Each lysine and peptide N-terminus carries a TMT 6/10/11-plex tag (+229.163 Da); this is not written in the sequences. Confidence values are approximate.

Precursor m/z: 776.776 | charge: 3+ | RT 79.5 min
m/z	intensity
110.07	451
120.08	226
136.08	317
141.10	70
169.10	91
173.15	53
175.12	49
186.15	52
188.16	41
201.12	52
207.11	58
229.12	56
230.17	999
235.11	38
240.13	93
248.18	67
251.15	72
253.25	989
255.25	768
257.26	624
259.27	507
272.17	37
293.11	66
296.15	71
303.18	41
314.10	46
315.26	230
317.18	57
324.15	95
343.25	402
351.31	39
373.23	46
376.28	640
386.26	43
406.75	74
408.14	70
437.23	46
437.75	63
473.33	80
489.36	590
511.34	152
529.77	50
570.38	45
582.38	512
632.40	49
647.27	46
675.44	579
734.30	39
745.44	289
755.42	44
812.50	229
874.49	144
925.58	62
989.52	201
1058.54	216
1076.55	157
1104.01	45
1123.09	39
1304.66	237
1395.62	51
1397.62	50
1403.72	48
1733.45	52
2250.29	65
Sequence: LPAAYEDSVEVLHWIK (0.99)
Elemental formula: C104[13C]8H172N22[15N]2O29 | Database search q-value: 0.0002 | Protein: Alpha/beta hydrolase fold-3 domain-containing protein (KIW84_065485, A0A9D4WGW5) | Residues: 142-157 | Species: Pisum sativum | Observed mass: 2327.306 Da | Order taken from the database: P2-A3, V9-E10
Peaks accounted for:
- 110.07: imm(H)
- 136.08: imm(Y)
- 141.10: internal-PA-CO
- 169.10: internal-PA
- 201.12: internal-VE-CO
- 207.11: internal-AY-CO
- 229.12: internal-VE
- 230.17: whole tag
- 235.11: internal-AY
- 240.13: internal-PAA
- 251.15: internal-LH
- 293.11: internal-YE
- 296.15: internal-HW-CO
- 315.26: a1
- 324.15: internal-HW
- 343.25: b1
- 376.28: y1
- 406.75: y4²⁺
- 408.14: internal-YED
- 437.23: internal-LHW
- 489.36: y2
- 511.34: b3
- 582.38: b4
- 647.27: internal-PAAYED
- 675.44: y3
- 745.44: b5
- 812.50: y4
- 874.49: b6
- 925.58: y5
- 989.52: b7
- 1058.54: b8-H2O
- 1076.55: b8
- 1304.66: b10
- 1403.72: b11

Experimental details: In terms of species, the sample is from Lathyrus oleraceus subsp. oleraceus. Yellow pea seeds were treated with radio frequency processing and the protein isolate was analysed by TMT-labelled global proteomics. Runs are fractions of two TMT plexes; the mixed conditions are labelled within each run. Experimental condition: material: seed protein isolate. The digesting enzyme was trypsin. The spectra were recorded on Q Exactive.